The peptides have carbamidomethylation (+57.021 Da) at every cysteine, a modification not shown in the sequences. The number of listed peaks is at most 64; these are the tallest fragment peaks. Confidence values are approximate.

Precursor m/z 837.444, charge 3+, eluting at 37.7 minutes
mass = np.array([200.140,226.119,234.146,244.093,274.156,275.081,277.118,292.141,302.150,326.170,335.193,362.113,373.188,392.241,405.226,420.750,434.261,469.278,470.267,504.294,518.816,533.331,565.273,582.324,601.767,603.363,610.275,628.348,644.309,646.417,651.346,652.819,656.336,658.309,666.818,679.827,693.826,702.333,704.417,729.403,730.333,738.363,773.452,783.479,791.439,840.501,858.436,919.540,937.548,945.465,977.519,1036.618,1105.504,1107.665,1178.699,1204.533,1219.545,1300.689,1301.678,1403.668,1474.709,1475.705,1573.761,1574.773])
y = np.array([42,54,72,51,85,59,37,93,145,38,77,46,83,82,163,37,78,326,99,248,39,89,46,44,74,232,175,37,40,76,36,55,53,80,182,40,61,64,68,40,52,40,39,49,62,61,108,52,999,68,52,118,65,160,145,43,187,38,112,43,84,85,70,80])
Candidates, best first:
- KPLDQFESCNLAAVPGHLVVTSK (prob. 99%)
Formula: C111H180N30O34S
Monoisotopic mass: 2509.2999 Da
Matched intensity: 79%
Cleavages seen: 17 of 22
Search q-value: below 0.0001
From protein: Transferrin (Tsf, A0A2Z6FI57)
Observed mass: 2509.310 Da
Residues whose order the peaks leave open: K1-Q5, S22-K23
Assigned peaks:
y2: 234.146
int DQ: 244.093
int CN: 275.081
int FE: 277.118
int PGH: 292.141
int PLD: 326.170
y3: 335.193
int SCN: 362.113
y7^2: 392.241
int PGHL: 405.226
y8^2: 420.750
y4: 434.261
y9^2: 469.278
int PGHLV: 504.294
y10^2: 518.816
y5: 533.331
b5: 582.324
b10-NH3^2: 601.767
int PGHLVV: 603.363
b10^2: 610.275
y6: 646.417
b11-NH3^2: 658.309
b11^2: 666.818
b12-NH3^2: 693.826
b12^2: 702.333
b6: 729.403
y7: 783.479
y8: 840.501
b7: 858.436
y9-H2O: 919.540
y9: 937.548
b8: 945.465
y10: 1036.618
b9: 1105.504
y11: 1107.665
y12: 1178.699
b10: 1219.545
b12: 1403.668
b13: 1474.709
b13 M+1: 1475.705
b14: 1573.761
b14 M+1: 1574.773

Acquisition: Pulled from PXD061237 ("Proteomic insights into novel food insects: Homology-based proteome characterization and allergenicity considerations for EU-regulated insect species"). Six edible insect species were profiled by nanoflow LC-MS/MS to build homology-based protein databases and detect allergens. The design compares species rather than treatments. Recorded for this sample: material: dried whole insect powder. Protease: trypsin. Instrument of acquisition: Q Exactive HF.